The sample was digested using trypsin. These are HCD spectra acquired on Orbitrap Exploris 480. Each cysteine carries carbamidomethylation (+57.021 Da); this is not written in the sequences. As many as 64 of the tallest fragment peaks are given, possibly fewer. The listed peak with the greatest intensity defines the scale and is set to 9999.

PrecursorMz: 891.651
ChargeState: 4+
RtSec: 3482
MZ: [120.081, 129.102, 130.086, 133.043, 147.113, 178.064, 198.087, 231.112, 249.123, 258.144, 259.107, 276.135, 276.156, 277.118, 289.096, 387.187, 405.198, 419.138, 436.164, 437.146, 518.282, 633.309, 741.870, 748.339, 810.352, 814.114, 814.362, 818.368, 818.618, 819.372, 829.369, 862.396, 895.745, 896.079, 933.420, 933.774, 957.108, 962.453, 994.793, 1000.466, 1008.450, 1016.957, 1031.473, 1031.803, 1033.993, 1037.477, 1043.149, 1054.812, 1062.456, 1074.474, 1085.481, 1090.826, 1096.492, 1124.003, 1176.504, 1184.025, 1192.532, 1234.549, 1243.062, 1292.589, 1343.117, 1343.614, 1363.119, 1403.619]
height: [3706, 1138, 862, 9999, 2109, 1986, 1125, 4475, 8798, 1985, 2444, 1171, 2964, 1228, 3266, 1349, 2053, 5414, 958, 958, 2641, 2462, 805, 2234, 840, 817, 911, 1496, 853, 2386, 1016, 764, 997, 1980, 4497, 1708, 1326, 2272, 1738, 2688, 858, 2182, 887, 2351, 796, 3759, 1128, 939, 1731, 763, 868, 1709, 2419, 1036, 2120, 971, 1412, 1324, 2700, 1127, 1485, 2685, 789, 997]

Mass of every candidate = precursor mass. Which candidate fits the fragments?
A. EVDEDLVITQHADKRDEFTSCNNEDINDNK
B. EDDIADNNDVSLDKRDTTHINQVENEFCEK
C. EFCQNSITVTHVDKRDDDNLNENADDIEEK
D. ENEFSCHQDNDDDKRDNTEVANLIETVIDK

C: EFCQNSITVTHVDKRDDDNLNENADDIEEK.

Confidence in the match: 99%
Assigned peaks: immonium F 120.081, y1-H2O 129.102, y1-NH3 130.086, immonium C(cam) 133.043, y1 147.113, a2 249.123, y2-H2O 258.144, b2-H2O 259.107, y2 276.156, b2 277.118, internal CQ 289.096, y3-H2O 387.187, y3 405.198, b3-H2O 419.138, internal FCQ 436.164, b3 437.146, y4 518.282, y5 633.309, y6 748.339, y7 819.372, y23+++ 895.745, y23+++ isotope 896.079, y8 933.420, y25+++ 962.453, y26+++ 1000.466, y17-NH3++ 1008.450, y17++ 1016.957, y27+++ 1043.149, y9 1062.456, y18++ 1074.474, y28+++ 1096.492, y19++ 1124.003, y10 1176.504, y20-NH3++ 1184.025, y20++ 1192.532, y21-NH3++ 1234.549, y21++ 1243.062, y22++ 1292.589, y23++ 1343.117, y23++ isotope 1343.614, y12 1403.619